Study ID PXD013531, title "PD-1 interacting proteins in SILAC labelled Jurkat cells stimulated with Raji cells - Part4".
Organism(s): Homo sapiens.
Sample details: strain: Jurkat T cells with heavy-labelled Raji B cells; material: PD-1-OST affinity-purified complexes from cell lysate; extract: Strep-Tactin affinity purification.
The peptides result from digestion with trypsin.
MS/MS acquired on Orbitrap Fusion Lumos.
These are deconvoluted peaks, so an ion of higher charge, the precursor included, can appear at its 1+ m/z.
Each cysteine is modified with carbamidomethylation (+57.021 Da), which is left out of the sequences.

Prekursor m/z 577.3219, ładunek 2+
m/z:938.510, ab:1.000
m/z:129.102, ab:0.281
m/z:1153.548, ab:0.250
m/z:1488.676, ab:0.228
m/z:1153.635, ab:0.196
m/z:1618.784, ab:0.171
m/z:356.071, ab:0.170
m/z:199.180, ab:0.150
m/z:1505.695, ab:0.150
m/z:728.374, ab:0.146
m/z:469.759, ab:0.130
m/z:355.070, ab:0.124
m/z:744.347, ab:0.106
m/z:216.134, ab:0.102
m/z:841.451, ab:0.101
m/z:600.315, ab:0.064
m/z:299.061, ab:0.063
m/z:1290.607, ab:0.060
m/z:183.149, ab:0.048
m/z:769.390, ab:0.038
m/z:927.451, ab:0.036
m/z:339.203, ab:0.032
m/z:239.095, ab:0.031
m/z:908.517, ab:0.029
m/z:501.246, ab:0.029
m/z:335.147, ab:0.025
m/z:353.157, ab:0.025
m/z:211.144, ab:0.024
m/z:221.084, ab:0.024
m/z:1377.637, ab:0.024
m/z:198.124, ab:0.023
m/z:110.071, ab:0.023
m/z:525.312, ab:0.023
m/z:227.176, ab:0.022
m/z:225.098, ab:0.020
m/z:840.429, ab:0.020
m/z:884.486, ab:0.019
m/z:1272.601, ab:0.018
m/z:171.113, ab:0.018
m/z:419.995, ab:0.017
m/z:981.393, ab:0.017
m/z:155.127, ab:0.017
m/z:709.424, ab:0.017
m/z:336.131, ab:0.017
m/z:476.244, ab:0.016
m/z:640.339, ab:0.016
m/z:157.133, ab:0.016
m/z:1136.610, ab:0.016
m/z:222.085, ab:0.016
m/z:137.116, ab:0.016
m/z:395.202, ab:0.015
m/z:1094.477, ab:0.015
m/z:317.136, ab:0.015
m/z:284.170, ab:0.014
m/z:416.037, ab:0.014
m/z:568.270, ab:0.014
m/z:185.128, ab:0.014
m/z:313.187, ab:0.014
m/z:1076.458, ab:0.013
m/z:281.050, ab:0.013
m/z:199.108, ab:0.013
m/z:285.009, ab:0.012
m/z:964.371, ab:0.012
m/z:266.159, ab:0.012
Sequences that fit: {"SKPLQVYYR": "99%"}
Elemental formula: C54H84N14O14; Calculated mass: 1152.6291 Da; Error: +0.1 ppm; Explained intensity: 42%; Cleavages seen: 5 of 8; From protein: T-cell surface glycoprotein CD3 gamma chain (CD3G, P09693); Protein's organism: Homo sapiens; Measured neutral mass: 1152.629 Da
Ions assigned: y7 at 938.510; parent at 1153.635; y5 at 728.374; y7++ at 469.759; b2 at 216.134; y6 at 841.451; y4 at 600.315; internal PLQ at 339.203; y3 at 501.246; b2-H2O at 198.124; b3 at 313.187; b2-NH3 at 199.108